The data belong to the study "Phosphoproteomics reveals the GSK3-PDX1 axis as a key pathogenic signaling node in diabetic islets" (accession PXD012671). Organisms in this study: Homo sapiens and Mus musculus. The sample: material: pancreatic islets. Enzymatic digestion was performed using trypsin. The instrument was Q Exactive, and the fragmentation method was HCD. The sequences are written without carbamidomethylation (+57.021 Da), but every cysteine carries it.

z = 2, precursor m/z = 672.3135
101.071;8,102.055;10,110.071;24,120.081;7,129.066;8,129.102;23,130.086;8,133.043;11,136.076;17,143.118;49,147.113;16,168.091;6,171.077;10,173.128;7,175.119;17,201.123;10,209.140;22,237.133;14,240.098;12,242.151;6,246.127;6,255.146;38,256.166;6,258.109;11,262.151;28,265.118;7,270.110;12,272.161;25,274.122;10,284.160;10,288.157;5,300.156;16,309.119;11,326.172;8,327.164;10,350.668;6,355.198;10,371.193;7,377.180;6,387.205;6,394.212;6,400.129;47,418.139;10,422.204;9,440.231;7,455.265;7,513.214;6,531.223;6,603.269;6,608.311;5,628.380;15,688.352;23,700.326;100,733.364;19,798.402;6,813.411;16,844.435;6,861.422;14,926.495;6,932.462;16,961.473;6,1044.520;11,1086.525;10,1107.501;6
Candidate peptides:
1. EQCLLPPEDSR (fairly confident, 90%)
Modifications: only the fixed ones | Precursor error: -4.7 ppm | Intensity explained: 36% | Protein: Catechol O-methyltransferase domain-containing protein 1 (COMTD1, Q86VU5)
Interpreted peaks:
- 175.119: y1
- 262.151: y2
- 377.180: y3
- 603.269: y5
- 700.326: y6
- 350.668: y6^2+
- 813.411: y7
- 926.495: y8
- 1086.525: y9
- 258.109: b2
- 418.139: b3
- 531.223: b4
- 240.098: b2-H2O
- 400.129: b3-H2O
- 513.214: b4-H2O
- 102.055: a1
- 387.205: int(CLL)
- 101.071: immonium Q
- 133.043: immonium C(cam)